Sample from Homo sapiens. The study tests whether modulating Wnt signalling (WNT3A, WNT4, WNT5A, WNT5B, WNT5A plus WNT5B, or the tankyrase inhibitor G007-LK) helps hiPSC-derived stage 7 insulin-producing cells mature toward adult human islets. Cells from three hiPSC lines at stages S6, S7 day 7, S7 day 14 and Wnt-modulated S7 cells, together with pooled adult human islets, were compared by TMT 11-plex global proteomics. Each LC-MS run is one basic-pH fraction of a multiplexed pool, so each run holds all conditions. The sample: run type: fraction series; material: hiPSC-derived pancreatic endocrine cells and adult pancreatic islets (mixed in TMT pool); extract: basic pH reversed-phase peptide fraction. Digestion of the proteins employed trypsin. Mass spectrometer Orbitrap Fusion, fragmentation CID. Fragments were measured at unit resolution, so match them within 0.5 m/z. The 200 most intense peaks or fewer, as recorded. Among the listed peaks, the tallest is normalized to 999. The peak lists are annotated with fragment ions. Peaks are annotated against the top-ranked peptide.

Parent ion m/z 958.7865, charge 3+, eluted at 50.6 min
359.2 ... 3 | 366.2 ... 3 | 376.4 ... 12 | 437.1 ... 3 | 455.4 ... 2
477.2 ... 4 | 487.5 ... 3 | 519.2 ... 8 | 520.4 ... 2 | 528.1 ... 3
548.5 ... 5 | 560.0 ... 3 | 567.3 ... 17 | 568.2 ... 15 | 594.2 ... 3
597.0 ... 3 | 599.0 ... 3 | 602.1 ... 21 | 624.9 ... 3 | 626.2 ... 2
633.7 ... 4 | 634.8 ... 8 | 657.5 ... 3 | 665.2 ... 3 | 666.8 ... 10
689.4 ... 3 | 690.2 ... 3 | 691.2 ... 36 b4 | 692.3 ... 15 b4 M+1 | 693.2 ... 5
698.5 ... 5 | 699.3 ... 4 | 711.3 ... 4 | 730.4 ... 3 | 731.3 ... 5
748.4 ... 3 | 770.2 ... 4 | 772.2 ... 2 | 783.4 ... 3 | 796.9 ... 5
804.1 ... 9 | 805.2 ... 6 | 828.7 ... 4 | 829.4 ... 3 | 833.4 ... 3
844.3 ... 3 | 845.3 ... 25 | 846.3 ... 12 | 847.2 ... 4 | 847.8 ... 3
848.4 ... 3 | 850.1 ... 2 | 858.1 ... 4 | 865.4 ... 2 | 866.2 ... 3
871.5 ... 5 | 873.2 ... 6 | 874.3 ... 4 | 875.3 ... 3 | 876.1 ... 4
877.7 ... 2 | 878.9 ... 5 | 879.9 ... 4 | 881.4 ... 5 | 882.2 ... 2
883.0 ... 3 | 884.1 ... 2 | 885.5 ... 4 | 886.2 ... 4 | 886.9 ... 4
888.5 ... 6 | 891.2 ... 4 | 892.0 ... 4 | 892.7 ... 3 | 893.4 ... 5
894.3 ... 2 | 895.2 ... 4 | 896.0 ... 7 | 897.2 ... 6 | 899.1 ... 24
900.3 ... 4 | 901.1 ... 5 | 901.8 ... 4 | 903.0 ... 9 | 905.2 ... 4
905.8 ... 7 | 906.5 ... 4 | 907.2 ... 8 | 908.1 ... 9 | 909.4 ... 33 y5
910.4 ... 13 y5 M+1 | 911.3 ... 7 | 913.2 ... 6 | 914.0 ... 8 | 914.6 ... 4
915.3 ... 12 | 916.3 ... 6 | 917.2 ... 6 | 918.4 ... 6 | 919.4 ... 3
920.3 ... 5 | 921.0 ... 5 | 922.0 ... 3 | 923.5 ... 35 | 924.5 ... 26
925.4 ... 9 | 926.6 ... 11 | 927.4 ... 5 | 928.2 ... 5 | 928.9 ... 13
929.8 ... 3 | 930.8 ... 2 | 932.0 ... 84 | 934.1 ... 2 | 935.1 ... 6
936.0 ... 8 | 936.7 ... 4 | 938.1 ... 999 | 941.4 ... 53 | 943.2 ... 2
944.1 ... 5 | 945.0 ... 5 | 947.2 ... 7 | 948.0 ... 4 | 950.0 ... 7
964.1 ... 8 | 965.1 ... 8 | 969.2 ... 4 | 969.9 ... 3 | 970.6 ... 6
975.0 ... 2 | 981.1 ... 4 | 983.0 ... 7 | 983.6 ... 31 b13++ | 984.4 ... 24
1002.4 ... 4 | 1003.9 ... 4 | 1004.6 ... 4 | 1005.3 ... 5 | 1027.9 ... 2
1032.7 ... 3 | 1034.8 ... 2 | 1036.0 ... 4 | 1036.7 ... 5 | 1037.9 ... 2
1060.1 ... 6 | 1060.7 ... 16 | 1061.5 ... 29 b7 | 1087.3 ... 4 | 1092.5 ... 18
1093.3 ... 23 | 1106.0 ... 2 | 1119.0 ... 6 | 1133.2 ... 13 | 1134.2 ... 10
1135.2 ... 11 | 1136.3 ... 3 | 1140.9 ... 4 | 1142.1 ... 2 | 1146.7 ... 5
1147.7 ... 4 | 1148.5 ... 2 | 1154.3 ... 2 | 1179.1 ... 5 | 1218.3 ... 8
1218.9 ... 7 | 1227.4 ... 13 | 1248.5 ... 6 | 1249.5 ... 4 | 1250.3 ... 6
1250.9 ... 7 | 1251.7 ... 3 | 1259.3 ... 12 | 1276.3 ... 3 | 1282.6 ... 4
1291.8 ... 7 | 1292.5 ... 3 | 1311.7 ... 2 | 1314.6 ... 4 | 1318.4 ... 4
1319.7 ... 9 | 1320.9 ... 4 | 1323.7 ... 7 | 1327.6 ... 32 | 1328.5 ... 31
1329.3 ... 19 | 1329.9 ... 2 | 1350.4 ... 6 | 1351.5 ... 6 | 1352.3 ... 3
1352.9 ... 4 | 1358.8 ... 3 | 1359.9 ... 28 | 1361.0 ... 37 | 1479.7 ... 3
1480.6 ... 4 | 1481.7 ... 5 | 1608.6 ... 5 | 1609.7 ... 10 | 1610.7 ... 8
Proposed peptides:
1) (+229.16)-EC(+57.02)GDLC(+57.02)PGTMEEK(+229.16)PM(+15.99)C(+57.02)EK(+229.16) 60%